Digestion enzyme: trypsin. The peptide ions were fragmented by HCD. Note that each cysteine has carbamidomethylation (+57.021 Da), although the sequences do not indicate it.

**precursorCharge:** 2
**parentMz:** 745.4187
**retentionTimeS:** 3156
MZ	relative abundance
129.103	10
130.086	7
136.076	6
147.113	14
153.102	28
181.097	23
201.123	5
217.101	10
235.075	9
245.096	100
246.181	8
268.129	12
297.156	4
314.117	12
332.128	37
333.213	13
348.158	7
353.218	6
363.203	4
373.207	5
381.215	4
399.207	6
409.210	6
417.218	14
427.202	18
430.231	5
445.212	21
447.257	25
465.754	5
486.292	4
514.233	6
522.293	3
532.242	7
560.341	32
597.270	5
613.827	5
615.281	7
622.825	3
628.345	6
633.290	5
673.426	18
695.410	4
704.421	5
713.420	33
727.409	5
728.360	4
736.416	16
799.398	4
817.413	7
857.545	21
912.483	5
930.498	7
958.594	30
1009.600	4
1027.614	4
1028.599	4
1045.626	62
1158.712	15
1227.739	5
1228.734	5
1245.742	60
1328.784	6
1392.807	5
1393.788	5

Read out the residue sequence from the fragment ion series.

For precursor m/z 745.4187 and charge 2+: neutral mass 1488.823 Da.

y ladder, starting at 19.018 for water plus a proton, read from the C-terminus:
y1 147.113: +128.095 = K
y2 246.181: +99.068 = V
y3 333.213: +87.032 = S
y4 447.257: +114.044 = N
y5 560.341: +113.084 = L/I
y6 673.426: +113.085 = L/I
y8 857.545: +184.119 = a mass that would fit A + L/I
y9 958.594: +101.049 = T
y10 1045.626: +87.032 = S
y11 1158.712: +113.086 = L/I
y12 1245.742: +87.030 = S
Remainder from the last y ion to MH+: 244.09 = a mass that would fit D + E, or M(+15.99) + P

In the b series, reading runs from the N-terminus and begins at a proton (1.007):
b2 245.096: +244.089 = a mass that would fit D + E, or M(+15.99) + P
b3 332.128: +87.032 = S
b4 445.212: +113.084 = L/I
b5 532.242: +87.030 = S
b6 633.290: +101.048 = T
b8 817.413: +184.123 = a mass that would fit A + L/I
b9 930.498: +113.085 = L/I

Sequence with mass gaps: {244.089}SLST{184.123}LLNSVK. Each L may be isoleucine.

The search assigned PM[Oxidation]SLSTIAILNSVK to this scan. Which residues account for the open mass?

244.089 = PM[Oxidation] (calculated 244.088)
184.123 = IA (calculated 184.121)
The whole peptide comes to 1488.822 Da, against 1488.823 measured.

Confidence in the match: confident, 99%
Ion assignments: b2 at 245.096, y10 at 1045.626, y12 at 1245.742, b3 at 332.128, p-64^2 at 713.420, y5 at 560.341, y9 at 958.594, y4 at 447.257, b2-64 at 181.097, b4 at 445.212, y8 at 857.545, b4-18 at 427.202, y6 at 673.426, p-18^2 at 736.416, y11 at 1158.712, y1 at 147.113, a4 at 417.218, y3 at 333.213, b3-64 at 268.129, b3-18 at 314.117, y1-18 at 129.103, a2 at 217.101, int. M[Oxidation]S at 235.075, y2 at 246.181, b5 at 532.242, b9 at 930.498, b8 at 817.413, int. M[Oxidation]SL at 348.158, y1-17 at 130.086, b6-18 at 615.281, y13-64 at 1328.784, b5-18 at 514.233, y12-18+i at 1228.734, int. SL at 201.123, y12-18 at 1227.739, y4-17 at 430.231, b6 at 633.290, b9-18 at 912.483, int. STIA at 373.207, y10-17 at 1028.599, b7-18 at 728.360, b4-64 at 381.215, b8-18 at 799.398, y10-18 at 1027.614